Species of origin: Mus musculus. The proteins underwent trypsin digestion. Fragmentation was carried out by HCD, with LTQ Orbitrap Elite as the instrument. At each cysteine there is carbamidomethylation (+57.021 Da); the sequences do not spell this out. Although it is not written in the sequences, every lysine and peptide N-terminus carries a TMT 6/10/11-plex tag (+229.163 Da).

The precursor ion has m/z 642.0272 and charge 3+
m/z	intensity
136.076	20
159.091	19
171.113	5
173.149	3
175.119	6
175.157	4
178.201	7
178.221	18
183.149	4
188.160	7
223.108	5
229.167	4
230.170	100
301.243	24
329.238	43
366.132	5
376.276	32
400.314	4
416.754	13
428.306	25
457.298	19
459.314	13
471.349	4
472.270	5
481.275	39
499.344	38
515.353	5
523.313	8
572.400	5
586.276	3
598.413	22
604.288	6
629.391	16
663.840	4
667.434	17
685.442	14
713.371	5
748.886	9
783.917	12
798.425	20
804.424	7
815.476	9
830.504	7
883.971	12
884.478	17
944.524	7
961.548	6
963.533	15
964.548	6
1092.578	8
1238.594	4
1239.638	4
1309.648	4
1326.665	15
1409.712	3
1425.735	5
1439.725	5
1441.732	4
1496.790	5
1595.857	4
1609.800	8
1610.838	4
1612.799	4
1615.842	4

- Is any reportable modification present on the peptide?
  No.

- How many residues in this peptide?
  The peptide has 12 residues.

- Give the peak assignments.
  {"136.08": "imm(Y)", "159.09": "imm(W)", "171.11": "int(VA)", "230.17": "whole tag", "301.24": "a1", "329.24": "b1", "366.13": "int(SYD)", "376.28": "y1", "400.31": "a2", "416.75": "y4^2", "428.31": "b2", "471.35": "a3", "472.27": "y5-H2O^2", "481.28": "y5^2", "499.34": "b3", "515.35": "y2-NH3", "586.28": "int(EWNR)", "598.41": "b4", "629.39": "y3-NH3", "663.84": "y8^2", "667.43": "b5-H2O", "685.44": "b5", "713.37": "y9^2", "748.89": "y10^2", "798.43": "y11^2", "815.48": "y4-NH3", "830.50": "b6-H2O", "944.52": "y5-NH3", "961.55": "y5", "963.53": "b7", "1092.58": "b8", "1239.64": "y7", "1309.65": "y8-NH3", "1326.67": "y8", "1425.74": "y9", "1595.86": "y11"}

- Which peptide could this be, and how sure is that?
  VVAVSYDEWNRK (99%)

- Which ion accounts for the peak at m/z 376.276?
  The peak at m/z 376.276 is the ion y1, which here means the last residue (K), charge 1+.

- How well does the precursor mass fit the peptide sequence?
  Theory gives m/z 642.0279; the error is then -1.2 ppm.